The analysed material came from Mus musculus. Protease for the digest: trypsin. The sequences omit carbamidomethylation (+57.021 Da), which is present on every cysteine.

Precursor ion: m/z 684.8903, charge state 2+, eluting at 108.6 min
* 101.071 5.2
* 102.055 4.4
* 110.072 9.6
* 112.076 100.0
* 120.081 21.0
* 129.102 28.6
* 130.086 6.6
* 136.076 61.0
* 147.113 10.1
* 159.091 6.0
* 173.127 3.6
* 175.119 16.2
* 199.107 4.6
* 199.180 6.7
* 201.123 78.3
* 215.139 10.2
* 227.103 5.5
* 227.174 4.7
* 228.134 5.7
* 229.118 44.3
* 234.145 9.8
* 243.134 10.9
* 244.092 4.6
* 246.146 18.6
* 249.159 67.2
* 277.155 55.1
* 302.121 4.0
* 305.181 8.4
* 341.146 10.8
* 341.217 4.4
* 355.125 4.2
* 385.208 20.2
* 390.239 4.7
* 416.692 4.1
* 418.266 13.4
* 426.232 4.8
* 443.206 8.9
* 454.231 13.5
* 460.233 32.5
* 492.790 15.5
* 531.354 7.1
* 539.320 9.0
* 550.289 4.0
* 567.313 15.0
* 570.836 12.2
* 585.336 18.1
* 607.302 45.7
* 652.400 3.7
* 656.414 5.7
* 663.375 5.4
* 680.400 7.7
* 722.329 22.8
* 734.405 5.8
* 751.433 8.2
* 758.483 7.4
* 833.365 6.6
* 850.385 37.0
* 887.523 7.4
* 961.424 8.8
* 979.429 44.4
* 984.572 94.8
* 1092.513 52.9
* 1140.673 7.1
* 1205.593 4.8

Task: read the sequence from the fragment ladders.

Given a precursor m/z of 684.8903 and a charge of 2+, the neutral mass equals 1367.766 Da.

From the C-terminus, the y series, with water plus one proton (19.018) as its origin:
y1 147.113: +128.095 = K
y2 234.145: +87.032 = S
y3 305.181: +71.036 = A
y4 418.266: +113.085 = L/I
y5 531.354: +113.088 = L/I
y7 758.483: +227.129 = a gap (could be A + R, or L/I + N, or Q + V, in either order)
y8 887.523: +129.040 = E
y9 984.572: +97.049 = P
y ion 1140.673: +156.101 = a gap (could be R, or G + V, in either order)
MH+ minus the last y ion: 228.10 = a gap (could be D + L/I, or E + V, or M + P, or N + N, in either order)

Starting from a proton (1.007), the b series reads from the N-terminus:
b2 229.118: +228.111 = a gap (could be D + L/I, or E + V, or M + P, in either order)
b ion 385.208: +156.090 = a gap (could be R, or G + V, in either order)

What the steps support is {228.111}{156.090}PE{227.129}LLASK; they leave the rest open. Leu and Ile weigh the same, so both are written L.

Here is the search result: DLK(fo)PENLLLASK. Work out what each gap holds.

Gap 228.111 -> DL (228.111)
Gap 156.090 -> K(fo) (156.090)
Gap 227.129 -> NL (227.127)
Calculated mass 1367.766 Da; observed 1367.766 Da.

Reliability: 90%
Peaks accounted for:
* 102.055 = Imm-E
* 129.102 = y1-H2O
* 130.086 = y1-NH3
* 147.113 = y1
* 201.123 = a2
* 229.118 = b2
* 234.145 = y2
* 305.181 = y3
* 341.146 = PEN internal
* 341.217 = NLL internal
* 385.208 = b3
* 418.266 = y4
* 454.231 = PENL internal
* 492.790 = y9++
* 531.354 = y5
* 567.313 = PENLL internal
* 570.836 = y10++
* 680.400 = PENLLL internal
* 758.483 = y7
* 887.523 = y8
* 984.572 = y9
* 1140.673 = y10